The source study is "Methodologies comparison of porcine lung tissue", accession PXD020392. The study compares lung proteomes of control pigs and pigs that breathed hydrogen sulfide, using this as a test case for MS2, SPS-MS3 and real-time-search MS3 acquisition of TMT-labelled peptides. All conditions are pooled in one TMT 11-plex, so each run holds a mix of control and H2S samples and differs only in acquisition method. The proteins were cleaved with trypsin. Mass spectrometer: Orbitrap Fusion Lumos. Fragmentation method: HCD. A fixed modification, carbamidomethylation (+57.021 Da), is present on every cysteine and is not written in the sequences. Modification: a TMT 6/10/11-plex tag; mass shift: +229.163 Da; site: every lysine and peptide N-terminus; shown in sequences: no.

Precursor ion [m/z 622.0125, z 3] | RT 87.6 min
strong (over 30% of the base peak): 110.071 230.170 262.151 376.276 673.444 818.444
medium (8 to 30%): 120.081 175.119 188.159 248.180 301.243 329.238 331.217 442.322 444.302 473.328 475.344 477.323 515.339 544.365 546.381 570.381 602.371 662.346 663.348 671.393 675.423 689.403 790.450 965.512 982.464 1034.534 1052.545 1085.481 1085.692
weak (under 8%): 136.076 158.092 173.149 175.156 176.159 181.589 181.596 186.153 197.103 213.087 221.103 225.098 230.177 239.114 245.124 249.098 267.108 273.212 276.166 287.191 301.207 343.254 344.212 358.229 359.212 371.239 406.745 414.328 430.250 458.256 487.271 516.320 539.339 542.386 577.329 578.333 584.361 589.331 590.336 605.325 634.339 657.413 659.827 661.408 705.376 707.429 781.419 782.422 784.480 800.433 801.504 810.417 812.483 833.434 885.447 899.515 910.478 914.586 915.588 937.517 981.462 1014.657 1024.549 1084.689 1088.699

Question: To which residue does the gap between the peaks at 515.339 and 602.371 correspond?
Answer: Peak-to-peak difference 87.032; matches serine (S), residue mass 87.032.

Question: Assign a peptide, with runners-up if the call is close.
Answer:
* TLASSEFSHEAVK 99%

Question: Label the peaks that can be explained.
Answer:
tag ion 230.17
y1 376.28
imm. H 110.07
b6 818.44
y3 546.38
y4 675.42
imm. F 120.08
y2 475.34
b5 689.40
b7 965.51
b2 444.30
b3 515.34
a6 790.45
b4 602.37
b8 1052.55
b8-H2O 1034.53
b1 331.22
b5-H2O 671.39
b6-H2O 800.43
a7 937.52
y4-H2O 657.41
y5 812.48
b4-H2O 584.36
y5++ 406.75
b10++ 659.83
a8 1024.55
a5 661.41
y6 899.52

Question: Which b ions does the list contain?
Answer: b1, b2, b3, b4, b5, b6, b7, b8 and b10.